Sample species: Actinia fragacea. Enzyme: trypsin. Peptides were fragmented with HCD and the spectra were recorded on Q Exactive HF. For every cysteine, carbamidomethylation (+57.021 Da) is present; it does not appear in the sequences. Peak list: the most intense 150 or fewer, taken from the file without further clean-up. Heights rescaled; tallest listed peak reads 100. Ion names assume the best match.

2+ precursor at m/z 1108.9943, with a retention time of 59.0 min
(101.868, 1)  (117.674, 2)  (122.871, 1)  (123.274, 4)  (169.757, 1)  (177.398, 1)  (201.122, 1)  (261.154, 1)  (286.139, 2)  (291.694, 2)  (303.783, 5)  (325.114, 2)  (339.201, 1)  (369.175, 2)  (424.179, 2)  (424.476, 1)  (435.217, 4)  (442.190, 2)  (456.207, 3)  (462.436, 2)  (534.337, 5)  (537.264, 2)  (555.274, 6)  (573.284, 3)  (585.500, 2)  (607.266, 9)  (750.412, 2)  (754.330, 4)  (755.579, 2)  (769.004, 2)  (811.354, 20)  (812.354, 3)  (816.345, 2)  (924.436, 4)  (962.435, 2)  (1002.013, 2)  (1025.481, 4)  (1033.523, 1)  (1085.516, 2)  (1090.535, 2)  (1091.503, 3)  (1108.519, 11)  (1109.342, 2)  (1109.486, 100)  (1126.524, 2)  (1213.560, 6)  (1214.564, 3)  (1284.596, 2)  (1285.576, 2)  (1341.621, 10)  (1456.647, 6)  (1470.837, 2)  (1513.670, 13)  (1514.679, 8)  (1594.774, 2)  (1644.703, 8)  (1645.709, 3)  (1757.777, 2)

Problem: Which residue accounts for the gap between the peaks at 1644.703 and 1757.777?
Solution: A residue mass of 113.084, that of leucine or isoleucine (L/I), matches the observed gap of 113.074.

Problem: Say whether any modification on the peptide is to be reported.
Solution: Yes, list deamidation on N9.

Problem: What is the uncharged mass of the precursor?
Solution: Mass (neutral) 2215.974 Da, computed as (m/z − 1.00728) × 2.

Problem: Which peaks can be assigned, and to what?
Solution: 261.15 = y2, 435.22 = y4, 607.27 = y6, 754.33 = y7, 811.35 = y8, 924.44 = y9, 1025.48 = y10, 1126.52 = y11, 1213.56 = y12, 1284.60 = y13, 1341.62 = y14, 1456.65 = y15, 1513.67 = y16, 1644.70 = y17, 1757.78 = y18, 286.14 = b3, 573.28 = b6, 442.19 = b5-H2O, 555.27 = b6-H2O, 201.12 = internal SL, 812.35 = y8+i, 1214.56 = y12+i, 1514.68 = y16+i, 1645.71 = y17+i

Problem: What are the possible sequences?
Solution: ADVSSLMGN[Deamidated]GASTTIGFGDSSNK
Conf.: 99%

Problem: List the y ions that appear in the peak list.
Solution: y2, y4, y6, y7, y8, y9, y10, y11, y12, y13, y14, y15, y16, y17 and y18.

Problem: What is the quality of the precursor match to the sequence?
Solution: A theoretical m/z of 1109.0024 puts the error at -7.3 ppm.

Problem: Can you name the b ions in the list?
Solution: b3 and b6.